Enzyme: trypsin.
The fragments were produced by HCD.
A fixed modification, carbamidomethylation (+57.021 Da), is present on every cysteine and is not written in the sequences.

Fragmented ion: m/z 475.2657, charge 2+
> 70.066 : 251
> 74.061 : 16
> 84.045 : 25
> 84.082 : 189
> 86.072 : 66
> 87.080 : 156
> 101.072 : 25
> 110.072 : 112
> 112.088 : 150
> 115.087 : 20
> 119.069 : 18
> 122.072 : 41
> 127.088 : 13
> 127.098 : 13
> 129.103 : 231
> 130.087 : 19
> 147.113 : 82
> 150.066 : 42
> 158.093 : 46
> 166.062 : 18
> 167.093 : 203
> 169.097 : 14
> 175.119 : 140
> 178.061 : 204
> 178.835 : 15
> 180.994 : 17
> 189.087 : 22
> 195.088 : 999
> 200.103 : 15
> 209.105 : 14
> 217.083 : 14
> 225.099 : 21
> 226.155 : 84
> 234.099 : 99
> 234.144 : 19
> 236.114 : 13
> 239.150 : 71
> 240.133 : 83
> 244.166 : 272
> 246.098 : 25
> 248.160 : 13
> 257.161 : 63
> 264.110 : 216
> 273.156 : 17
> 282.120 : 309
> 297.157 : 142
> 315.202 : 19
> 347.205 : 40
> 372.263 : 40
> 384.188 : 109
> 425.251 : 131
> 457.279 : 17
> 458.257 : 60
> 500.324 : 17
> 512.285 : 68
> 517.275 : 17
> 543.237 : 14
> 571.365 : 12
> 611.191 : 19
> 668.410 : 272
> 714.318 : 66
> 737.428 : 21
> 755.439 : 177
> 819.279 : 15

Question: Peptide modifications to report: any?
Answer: None to report.

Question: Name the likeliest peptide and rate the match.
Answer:
* GHSPAQKPK (99%)

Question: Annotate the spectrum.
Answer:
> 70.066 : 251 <imm P>
> 74.061 : 16 <unassigned>
> 84.045 : 25 <imm Q-17>
> 84.082 : 189 <imm K-17>
> 86.072 : 66 <unassigned>
> 87.080 : 156 <unassigned>
> 101.072 : 25 <imm Q>
> 110.072 : 112 <imm H>
> 112.088 : 150 <unassigned>
> 115.087 : 20 <unassigned>
> 119.069 : 18 <unassigned>
> 122.072 : 41 <unassigned>
> 127.088 : 13 <unassigned>
> 127.098 : 13 <unassigned>
> 129.103 : 231 <y1-18>
> 130.087 : 19 <y1-17>
> 147.113 : 82 <y1>
> 150.066 : 42 <unassigned>
> 158.093 : 46 <unassigned>
> 166.062 : 18 <unassigned>
> 167.093 : 203 <a2>
> 169.097 : 14 <int(PA)>
> 175.119 : 140 <unassigned>
> 178.061 : 204 <unassigned>
> 178.835 : 15 <unassigned>
> 180.994 : 17 <unassigned>
> 189.087 : 22 <unassigned>
> 195.088 : 999 <b2>
> 200.103 : 15 <int(AQ)>
> 209.105 : 14 <unassigned>
> 217.083 : 14 <unassigned>
> 225.099 : 21 <int(HS)>
> 226.155 : 84 <y2-18>
> 234.099 : 99 <unassigned>
> 234.144 : 19 <unassigned>
> 236.114 : 13 <unassigned>
> 239.150 : 71 <unassigned>
> 240.133 : 83 <unassigned>
> 244.166 : 272 <y2>
> 246.098 : 25 <unassigned>
> 248.160 : 13 <unassigned>
> 257.161 : 63 <int(QK)>
> 264.110 : 216 <b3-18>
> 273.156 : 17 <unassigned>
> 282.120 : 309 <b3>
> 297.157 : 142 <int(PAQ)>
> 315.202 : 19 <unassigned>
> 347.205 : 40 <unassigned>
> 372.263 : 40 <y3>
> 384.188 : 109 <int(SPAQ)>
> 425.251 : 131 <int(PAQK)>
> 457.279 : 17 <unassigned>
> 458.257 : 60 <unassigned>
> 500.324 : 17 <y4>
> 512.285 : 68 <unassigned>
> 517.275 : 17 <unassigned>
> 543.237 : 14 <unassigned>
> 571.365 : 12 <unassigned>
> 611.191 : 19 <unassigned>
> 668.410 : 272 <y6>
> 714.318 : 66 <unassigned>
> 737.428 : 21 <y7-18>
> 755.439 : 177 <y7>
> 819.279 : 15 <unassigned>

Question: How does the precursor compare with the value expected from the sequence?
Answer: The calculated m/z comes out at 475.2643, for an error of +2.9 ppm.